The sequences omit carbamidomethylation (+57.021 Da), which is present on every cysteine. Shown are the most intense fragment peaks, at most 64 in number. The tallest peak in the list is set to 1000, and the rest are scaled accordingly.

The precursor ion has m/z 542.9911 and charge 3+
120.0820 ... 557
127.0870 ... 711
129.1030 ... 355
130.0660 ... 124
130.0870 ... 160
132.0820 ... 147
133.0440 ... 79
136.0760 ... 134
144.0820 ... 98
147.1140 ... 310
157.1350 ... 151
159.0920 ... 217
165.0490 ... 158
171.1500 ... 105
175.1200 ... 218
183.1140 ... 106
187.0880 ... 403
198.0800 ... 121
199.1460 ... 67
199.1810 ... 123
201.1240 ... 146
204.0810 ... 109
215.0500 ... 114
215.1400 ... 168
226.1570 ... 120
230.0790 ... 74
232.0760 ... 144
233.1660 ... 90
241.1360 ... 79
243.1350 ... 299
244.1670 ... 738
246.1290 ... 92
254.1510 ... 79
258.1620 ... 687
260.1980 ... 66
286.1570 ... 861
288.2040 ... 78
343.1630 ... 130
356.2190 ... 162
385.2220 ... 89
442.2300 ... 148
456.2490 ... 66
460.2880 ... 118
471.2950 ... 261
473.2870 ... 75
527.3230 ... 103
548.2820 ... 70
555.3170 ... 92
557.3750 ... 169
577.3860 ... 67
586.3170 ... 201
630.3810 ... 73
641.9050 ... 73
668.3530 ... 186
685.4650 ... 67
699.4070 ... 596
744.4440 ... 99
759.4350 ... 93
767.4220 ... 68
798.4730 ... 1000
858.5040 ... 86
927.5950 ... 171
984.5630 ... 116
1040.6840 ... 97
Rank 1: ACLELIELKPTVIK [0.90]
Elemental formula: C74H131N17O21S
Error: +5.4 ppm
Matched intensity: 15%
Neutral mass: 1625.951 Da
Residues the ladder does not order: A1-C2, E7-L8, P10-V12
Assignments: 147.11 is y_1; 260.20 is y_2; 557.38 is y_5; 685.47 is y_6; 927.60 is y_8; 1040.68 is y_9; 577.39 is y_10(2+); 641.91 is y_11(2+); 232.08 is b_2; 129.10 is y_1-18; 130.09 is y_1-17; 204.08 is a_2; 133.04 is imm C(cam)

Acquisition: Sampled organism(s): Arabidopsis thaliana. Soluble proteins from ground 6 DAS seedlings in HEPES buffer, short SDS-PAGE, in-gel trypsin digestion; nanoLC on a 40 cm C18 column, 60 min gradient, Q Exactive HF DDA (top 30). Protease for the digest: trypsin.